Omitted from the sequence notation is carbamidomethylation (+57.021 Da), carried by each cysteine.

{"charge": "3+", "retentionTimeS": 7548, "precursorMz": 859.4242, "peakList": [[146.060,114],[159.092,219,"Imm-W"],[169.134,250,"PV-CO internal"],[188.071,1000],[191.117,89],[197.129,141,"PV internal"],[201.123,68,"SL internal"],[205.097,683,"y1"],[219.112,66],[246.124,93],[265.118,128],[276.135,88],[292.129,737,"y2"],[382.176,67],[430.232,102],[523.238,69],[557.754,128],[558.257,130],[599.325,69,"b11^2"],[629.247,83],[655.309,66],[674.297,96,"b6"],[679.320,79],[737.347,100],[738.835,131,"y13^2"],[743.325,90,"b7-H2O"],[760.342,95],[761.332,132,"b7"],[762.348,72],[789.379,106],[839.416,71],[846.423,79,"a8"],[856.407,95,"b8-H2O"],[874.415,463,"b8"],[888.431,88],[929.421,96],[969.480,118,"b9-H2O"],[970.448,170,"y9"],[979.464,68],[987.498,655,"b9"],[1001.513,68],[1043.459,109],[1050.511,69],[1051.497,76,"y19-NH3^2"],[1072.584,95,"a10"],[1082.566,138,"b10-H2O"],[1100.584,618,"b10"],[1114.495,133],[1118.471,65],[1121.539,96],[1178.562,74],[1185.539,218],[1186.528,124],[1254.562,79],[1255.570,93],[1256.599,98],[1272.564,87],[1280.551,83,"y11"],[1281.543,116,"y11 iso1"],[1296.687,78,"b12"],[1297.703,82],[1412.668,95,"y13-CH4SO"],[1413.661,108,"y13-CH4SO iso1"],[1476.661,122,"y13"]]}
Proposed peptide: VKDDSESLLLPVYM(+15.99)GVEHNAASW
Certainty: fairly confident, 90%
Modified residues: oxidation on M14
Chemical formula: C114H174N28O38S
Precursor error: +9.4 ppm
Matched intensity: 57%
Backbone bonds with an ion: 10 of 22
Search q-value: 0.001
Specificity: one end was not made by the enzyme
Order not fixed by the main ion series: V1-E6, Y13-M14, G15-A21

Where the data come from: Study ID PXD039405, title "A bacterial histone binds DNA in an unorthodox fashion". Sample details: organism: Bdellovibrio bacteriovorus; material: cells; extract: whole cell extract; method: Q Exactive, HCD, 120 min gradient. Cleaved with trypsin. These are HCD spectra.